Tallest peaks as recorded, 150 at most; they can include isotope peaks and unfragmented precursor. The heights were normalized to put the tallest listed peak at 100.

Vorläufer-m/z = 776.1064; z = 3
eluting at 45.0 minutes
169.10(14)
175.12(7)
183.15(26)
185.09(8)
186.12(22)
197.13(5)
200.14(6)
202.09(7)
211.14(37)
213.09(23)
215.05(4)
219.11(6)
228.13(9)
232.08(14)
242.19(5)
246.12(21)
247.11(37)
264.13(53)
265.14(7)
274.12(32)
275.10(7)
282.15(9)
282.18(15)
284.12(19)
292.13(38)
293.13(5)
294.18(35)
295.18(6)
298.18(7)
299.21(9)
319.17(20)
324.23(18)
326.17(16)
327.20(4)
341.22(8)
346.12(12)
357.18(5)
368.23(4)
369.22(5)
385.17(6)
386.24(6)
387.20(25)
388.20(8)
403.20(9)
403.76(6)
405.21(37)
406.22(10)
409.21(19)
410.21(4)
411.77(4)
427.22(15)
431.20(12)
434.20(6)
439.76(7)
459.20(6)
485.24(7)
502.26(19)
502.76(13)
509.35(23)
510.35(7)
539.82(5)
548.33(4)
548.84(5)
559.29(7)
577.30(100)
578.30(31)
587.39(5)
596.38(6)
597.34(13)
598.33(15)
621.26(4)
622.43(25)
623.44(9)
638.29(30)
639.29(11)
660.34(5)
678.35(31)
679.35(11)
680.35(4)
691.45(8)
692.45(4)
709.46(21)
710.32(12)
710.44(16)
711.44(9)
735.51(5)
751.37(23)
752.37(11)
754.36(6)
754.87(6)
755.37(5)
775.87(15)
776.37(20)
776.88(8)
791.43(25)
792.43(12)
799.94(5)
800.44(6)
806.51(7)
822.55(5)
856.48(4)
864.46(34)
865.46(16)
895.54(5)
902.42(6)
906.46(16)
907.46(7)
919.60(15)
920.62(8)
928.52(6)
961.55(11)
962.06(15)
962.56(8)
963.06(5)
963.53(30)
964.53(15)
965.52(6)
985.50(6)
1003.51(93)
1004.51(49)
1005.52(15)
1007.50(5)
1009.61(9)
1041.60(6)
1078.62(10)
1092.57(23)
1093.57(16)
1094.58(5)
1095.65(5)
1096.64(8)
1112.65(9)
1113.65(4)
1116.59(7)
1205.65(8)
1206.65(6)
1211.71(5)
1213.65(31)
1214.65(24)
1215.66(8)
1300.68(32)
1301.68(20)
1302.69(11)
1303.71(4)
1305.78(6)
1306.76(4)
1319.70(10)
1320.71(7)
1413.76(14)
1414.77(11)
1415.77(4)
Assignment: QYLPLIK[Carbamidomethyl]ISPLPDITPADFK
Confidence: 0.90
Mods: carbamidomethylation on K7; Molecular formula: C111H176N24O30; Theoretical neutral mass: 2325.2984 Da; Precursor error: -0.5 ppm; Matched intensity: 61%; Bond coverage: 15 of 19; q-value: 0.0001
Explained peaks:
m/z 169.10: internal-PA
m/z 183.15: internal-LP-CO
m/z 185.09: internal-SP
m/z 211.14: internal-LP
m/z 213.09: internal-PD
m/z 264.13: a2
m/z 265.14: a2+i
m/z 274.12: b2-H2O
m/z 275.10: b2-NH3
m/z 284.12: internal-PAD
m/z 292.13: b2
m/z 293.13: b2+i
m/z 294.18: y2
m/z 295.18: y2+i
m/z 298.18: internal-ISP
m/z 299.21: internal-IK[Carbamidomethyl]
m/z 324.23: internal-LPL
m/z 326.17: internal-LPD
m/z 385.17: internal-TPAD
m/z 387.20: b3-H2O
m/z 405.21: b3
m/z 406.22: b3+i
m/z 409.21: y3
m/z 410.21: y3+i
m/z 427.22: internal-PDIT
m/z 431.20: internal-PADF
m/z 485.24: b4-NH3
m/z 509.35: internal-PLIK[Carbamidomethyl]
m/z 510.35: internal-PLIK[Carbamidomethyl]+i
m/z 548.33: b9-H2O^2
m/z 548.84: b9-H2O^2+i
m/z 559.29: y5-H2O
m/z 577.30: y5
m/z 578.30: y5+i
m/z 597.34: b5-H2O
m/z 598.33: b5-NH3
m/z 622.43: internal-PLIK[Carbamidomethyl]I
m/z 660.34: y6-H2O
m/z 678.35: y6
m/z 679.35: y6+i
m/z 680.35: y6+2i
m/z 709.46: internal-PLIK[Carbamidomethyl]IS
m/z 791.43: y7
m/z 792.43: y7+i
m/z 799.94: y14^2
m/z 800.44: y14^2+i
m/z 856.48: y15^2
m/z 895.54: b7-H2O
m/z 906.46: y8
m/z 907.46: y8+i
m/z 961.55: y17^2
m/z 962.06: y17^2+i
m/z 962.56: y17^2+2i
m/z 963.06: y17^2+3i
m/z 985.50: y9-H2O
m/z 1003.51: y9
m/z 1004.51: y9+i
m/z 1005.52: y9+2i
m/z 1009.61: b8-NH3
m/z 1095.65: b9-H2O
m/z 1096.64: b9-NH3
m/z 1116.59: y10
m/z 1213.65: y11
m/z 1214.65: y11+i
m/z 1215.66: y11+2i
m/z 1300.68: y12
m/z 1301.68: y12+i
m/z 1302.69: y12+2i
m/z 1305.78: b11-H2O
m/z 1413.76: y13
m/z 1414.77: y13+i
m/z 1415.77: y13+2i

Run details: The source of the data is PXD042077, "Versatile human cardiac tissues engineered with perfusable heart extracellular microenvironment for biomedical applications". Sample organism: Sus scrofa domesticus. Digested with trypsin. The spectra come from Q Exactive HF, and fragmentation was by HCD.